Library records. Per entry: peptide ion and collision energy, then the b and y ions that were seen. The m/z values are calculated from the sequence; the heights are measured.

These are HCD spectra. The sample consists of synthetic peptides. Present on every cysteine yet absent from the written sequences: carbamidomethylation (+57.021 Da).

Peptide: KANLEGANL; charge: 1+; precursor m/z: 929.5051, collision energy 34
<pre>
(200.139,39) b2
(246.145,17) y2
(314.182,43) b3
(374.203,12) y4
(427.266,62) b4
(503.246,12) y5
(556.309,100) b5
(613.330,27) b6
(616.330,12) y6
(684.367,92) b7
(730.373,9) y7
(798.410,53) b8
(801.410,7) y8
</pre>

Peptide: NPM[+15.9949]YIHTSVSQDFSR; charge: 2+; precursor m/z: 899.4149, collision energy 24
<pre>
(175.119,12) y1
(359.138,11) b3
(409.219,36) y3
(522.202,35) b4
(635.286,49) b5
(739.337,32) y6
(772.345,18) b6
(793.867,89) y13^2+
(842.393,87) y14^2+
(873.392,14) b7
(925.437,42) y8
(1026.485,55) y9
(1163.544,100) y10
(1276.628,26) y11
(1439.691,14) y12
</pre>

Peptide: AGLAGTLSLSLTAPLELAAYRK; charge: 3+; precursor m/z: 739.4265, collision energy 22
<pre>
(242.150,35) b3
(313.187,28) b4
(370.208,8) b5
(471.256,13) b6
(530.811,5) y9^2+
(566.330,22) y10^2+
(584.340,13) b7
(616.854,4) y11^2+
(671.372,5) b8
(673.396,10) y12^2+
(716.912,36) y13^2+
(773.454,23) y14^2+
(816.970,83) y15^2+
(873.512,54) y16^2+
(924.035,23) y17^2+
(952.546,100) y18^2+
(988.065,44) y19^2+
</pre>

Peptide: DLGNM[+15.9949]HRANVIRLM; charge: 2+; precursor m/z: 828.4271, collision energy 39
<pre>
(150.058,33) y1
(229.118,71) b2
(263.142,22) y2
(286.140,33) b3
(400.183,13) b4
(419.243,33) y3
(456.211,10) b8^2+
(513.233,25) b9^2+
(532.328,20) y4
(555.322,92) y9^2+
(631.396,22) y5
(745.439,24) y6
(770.914,21) y13^2+
(816.476,100) y7
</pre>

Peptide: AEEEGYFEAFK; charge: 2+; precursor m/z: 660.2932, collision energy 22
<pre>
(147.113,12) y1
(201.087,100) b2
(294.181,13) y2
(330.130,31) b3
(365.218,16) y3
(402.700,1) y6^2+
(459.172,22) b4
(494.261,17) y4
(495.732,1) y8^2+
(516.194,6) b5
(560.253,32) y9^2+
(624.775,8) y10^2+
(641.329,46) y5
(679.257,9) b6
(804.393,16) y6
(826.325,4) b7
(861.414,72) y7
(955.368,5) b8
(990.457,48) y8
(1026.405,4) b9
(1119.499,77) y9
(1173.474,4) b10
(1248.542,1) y10
</pre>